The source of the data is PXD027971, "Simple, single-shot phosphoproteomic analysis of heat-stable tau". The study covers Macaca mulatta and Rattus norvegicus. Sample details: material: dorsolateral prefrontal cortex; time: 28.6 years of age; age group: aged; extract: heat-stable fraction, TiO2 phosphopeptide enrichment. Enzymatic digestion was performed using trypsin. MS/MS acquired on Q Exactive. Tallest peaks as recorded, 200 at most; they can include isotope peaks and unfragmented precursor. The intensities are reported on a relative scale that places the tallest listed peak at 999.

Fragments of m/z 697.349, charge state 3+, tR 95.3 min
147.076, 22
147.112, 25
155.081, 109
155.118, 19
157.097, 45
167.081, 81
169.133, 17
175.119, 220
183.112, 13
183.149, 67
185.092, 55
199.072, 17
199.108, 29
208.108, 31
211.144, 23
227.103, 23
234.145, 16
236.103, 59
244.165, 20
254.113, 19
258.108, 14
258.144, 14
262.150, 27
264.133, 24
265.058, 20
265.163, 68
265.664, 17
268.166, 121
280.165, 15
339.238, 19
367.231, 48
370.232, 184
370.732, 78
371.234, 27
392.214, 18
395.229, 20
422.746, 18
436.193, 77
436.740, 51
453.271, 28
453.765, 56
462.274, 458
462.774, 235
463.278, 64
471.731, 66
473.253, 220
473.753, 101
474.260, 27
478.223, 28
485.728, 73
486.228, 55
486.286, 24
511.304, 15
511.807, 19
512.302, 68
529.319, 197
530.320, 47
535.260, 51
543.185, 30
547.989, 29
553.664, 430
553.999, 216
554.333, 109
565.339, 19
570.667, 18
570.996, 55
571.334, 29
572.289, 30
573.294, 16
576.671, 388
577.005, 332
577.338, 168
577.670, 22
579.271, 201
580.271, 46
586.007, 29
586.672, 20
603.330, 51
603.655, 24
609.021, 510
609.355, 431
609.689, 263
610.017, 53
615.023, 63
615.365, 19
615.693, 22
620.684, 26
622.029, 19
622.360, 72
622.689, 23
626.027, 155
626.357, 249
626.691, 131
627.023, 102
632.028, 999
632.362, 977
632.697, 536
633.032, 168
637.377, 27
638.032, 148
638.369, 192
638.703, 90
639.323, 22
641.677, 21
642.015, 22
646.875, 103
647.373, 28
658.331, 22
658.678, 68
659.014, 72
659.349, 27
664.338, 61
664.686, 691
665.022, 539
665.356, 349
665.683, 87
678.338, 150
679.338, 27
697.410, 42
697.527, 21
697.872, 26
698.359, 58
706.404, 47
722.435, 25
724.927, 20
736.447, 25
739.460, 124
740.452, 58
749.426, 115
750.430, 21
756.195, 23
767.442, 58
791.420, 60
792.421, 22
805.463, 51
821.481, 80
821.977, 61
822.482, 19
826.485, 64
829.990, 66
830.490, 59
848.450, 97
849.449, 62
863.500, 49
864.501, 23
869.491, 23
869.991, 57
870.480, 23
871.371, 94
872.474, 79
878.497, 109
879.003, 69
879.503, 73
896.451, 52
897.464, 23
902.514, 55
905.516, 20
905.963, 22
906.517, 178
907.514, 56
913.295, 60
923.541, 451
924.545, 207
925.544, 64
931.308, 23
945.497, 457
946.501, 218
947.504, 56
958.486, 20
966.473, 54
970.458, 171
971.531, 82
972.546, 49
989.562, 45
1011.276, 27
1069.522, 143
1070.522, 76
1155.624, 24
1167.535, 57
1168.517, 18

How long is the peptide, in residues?
The peptide is 18 residues long.

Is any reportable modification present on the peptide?
Yes. What should be reported: phosphorylation on S1 and phosphorylation on S3.

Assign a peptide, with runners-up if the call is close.
* S(+79.97)PS(+79.97)PLRGNVVPSPLPTRR 99%

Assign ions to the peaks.
664.686: parent-H3PO4+++, 665.022: parent-H3PO4+++ isotope, 462.274: y8++, 923.541: y8, 553.664: y15+++, 665.356: parent-H3PO4+++ 2nd isotope, 462.774: y8++ isotope, 175.119: y1, 553.999: y15+++ isotope, 924.545: y8 isotope, 529.319: y4, 370.232: y6++, 906.517: y8-NH3, 1069.522: b10-H3PO4, 739.460: y6, 554.333: y15+++ 2nd isotope, 646.875: y12++, 167.081: b2-H3PO4, 821.481: y15-NH3++, 370.732: y6++ isotope, 436.193: b8-H3PO4++, 1070.522: b10-H3PO4 isotope, 485.728: b9-H3PO4++, 265.163: y4++, 829.990: y15++, 463.278: y8++ 2nd isotope, 925.544: y8 2nd isotope, 826.485: y7, 821.977: y15-NH3++ isotope, 830.490: y15++ isotope, 453.765: y8-NH3++, 907.514: y8-NH3 isotope, 486.228: b9-H3PO4++ isotope, 535.260: b10-H3PO4++, 530.320: y4 isotope, 453.271: y8-H2O++, 647.373: y12++ isotope, 637.377: int(PLRGNV), 371.234: y6++ 2nd isotope, 722.435: y6-NH3, 642.015: y17+++ isotope, 641.677: y17+++, 395.229: int(PSPL), 265.058: b2, 724.927: y13++, 822.482: y15-NH3++ 2nd isotope, 511.807: y9++, 265.664: y4++ isotope, 511.304: y4-H2O